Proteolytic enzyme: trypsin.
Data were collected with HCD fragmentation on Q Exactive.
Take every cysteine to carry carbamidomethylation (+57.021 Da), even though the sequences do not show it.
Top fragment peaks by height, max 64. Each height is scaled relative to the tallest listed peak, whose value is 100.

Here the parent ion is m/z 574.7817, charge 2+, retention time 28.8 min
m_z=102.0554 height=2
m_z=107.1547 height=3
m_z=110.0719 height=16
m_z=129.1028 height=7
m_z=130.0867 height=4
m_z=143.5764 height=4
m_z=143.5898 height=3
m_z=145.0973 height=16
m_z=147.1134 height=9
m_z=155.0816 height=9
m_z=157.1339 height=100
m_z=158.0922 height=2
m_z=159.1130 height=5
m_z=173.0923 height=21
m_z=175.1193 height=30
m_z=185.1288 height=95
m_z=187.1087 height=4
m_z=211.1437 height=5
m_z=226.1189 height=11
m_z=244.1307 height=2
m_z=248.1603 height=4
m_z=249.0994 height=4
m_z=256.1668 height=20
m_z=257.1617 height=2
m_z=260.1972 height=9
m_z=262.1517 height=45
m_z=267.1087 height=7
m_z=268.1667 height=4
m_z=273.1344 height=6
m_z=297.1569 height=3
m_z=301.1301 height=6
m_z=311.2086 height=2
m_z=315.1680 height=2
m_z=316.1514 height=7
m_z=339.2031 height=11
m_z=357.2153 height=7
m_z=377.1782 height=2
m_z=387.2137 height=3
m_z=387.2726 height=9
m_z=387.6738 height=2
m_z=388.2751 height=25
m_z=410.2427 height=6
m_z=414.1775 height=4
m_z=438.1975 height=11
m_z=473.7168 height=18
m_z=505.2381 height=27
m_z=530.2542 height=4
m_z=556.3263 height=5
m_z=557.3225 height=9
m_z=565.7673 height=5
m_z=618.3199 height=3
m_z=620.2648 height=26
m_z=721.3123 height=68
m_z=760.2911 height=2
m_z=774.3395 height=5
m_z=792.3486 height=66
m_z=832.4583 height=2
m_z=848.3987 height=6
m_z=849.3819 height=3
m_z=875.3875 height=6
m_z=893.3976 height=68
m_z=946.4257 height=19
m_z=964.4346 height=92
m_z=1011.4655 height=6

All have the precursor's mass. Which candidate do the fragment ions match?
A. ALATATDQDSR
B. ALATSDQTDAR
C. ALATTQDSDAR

A, ALATATDQDSR. The b and y ion matches total 12 for A, 7 for B and 7 for C.

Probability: 99%
Labelled peaks:
internal AT-CO	145.0973
internal AT-H2O	155.0816
a2	157.1339
y1-NH3	158.0922
internal AT	173.0923
y1	175.1193
b2	185.1288
internal ATA-H2O	226.1189
internal ATA	244.1307
b3	256.1668
y2	262.1517
b4-H2O	339.2031
b4	357.2153
y3	377.1782
y7-H2O++	387.6738
b5-H2O	410.2427
y8-H2O++	438.1975
y9-H2O++	473.7168
y4	505.2381
y10-H2O++	530.2542
y5	620.2648
y6	721.3123
y7-H2O	774.3395
y7	792.3486
y8-H2O	875.3875
y8	893.3976
y9-H2O	946.4257
y9	964.4346